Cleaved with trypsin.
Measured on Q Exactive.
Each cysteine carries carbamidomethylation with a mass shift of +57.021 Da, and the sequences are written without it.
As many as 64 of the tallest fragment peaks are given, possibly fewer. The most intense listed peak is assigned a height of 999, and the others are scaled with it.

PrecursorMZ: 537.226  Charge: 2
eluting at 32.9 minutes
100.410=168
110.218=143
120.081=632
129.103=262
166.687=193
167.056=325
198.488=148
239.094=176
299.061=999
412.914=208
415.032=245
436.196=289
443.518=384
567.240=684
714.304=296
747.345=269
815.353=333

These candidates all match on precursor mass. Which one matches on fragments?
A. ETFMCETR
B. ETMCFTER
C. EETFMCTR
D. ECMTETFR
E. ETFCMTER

It's C: EETFMCTR. The counts of b and y ions that match are 0 for A, 0 for B, 4 for C, 0 for D and 0 for E.

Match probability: 99%
Peaks accounted for:
- y3, 436.196
- y4, 567.240
- y5, 714.304
- y6, 815.353
- imm F, 120.081